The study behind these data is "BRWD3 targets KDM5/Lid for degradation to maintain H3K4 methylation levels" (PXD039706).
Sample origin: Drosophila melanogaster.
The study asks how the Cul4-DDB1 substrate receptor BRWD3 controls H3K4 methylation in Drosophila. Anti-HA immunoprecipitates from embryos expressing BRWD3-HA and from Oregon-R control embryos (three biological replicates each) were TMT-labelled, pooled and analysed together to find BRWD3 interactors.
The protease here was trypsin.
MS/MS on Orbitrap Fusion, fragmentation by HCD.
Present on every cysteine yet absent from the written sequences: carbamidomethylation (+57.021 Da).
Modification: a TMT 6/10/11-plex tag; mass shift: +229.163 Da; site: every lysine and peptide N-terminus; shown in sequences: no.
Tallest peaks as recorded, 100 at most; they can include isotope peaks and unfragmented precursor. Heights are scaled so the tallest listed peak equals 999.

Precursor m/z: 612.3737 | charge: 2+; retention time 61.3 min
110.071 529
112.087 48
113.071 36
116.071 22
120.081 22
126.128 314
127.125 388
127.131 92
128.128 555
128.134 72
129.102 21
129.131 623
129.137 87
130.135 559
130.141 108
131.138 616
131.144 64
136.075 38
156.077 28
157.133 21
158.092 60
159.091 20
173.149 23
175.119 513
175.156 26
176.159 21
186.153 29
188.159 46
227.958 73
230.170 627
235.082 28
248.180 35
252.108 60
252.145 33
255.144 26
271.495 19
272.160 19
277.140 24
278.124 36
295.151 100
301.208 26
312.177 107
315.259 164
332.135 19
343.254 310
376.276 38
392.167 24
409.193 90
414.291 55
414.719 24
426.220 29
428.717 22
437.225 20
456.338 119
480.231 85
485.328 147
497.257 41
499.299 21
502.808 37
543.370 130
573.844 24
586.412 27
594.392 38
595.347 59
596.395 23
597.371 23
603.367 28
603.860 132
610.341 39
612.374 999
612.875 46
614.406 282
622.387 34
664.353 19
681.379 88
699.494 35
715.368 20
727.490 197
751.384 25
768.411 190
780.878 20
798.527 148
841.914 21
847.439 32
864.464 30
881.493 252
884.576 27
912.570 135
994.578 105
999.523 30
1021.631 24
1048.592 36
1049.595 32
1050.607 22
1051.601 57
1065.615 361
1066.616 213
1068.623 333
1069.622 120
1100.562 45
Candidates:
- LLSAIANHR, firm
Molecular formula: C51[13C]4H95N16[15N]O14
Calculated monoisotopic mass: 1222.7349 Da
Precursor mass error: -1.7 ppm
Share of listed intensity explained: 77%
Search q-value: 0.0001
Organism: Drosophila melanogaster
Measured neutral mass: 1222.733 Da
Residues the ladder does not order: none
Identified fragments: 175.12 y1, 312.18 y2, 426.22 y3, 497.26 y4, 610.34 y5, 681.38 y6, 768.41 y7, 881.49 y8, 343.25 b1, 456.34 b2, 543.37 b3, 614.41 b4, 727.49 b5, 798.53 b6, 912.57 b7, 158.09 y1-NH3, 295.15 y2-NH3, 409.19 y3-NH3, 480.23 y4-NH3, 664.35 y6-NH3, 751.38 y7-NH3, 864.46 y8-NH3, 596.40 b4-H2O, 315.26 a1, 586.41 a4, 699.49 a5, 884.58 a7, 603.37 p-H2O^2, 603.86 p-NH3^2, 612.37 p^2, 252.11 int NH, 272.16 int LSA, 110.07 immonium H, 112.09 immonium R-NH3, 230.17 cleaved tag, 126.13 reporter, 127.13 reporter, 127.13 reporter, 128.13 reporter, 128.13 reporter, 129.13 reporter, 129.14 reporter, 130.14 reporter, 130.14 reporter, 131.14 reporter, 131.14 reporter, 612.88 p^2 iso1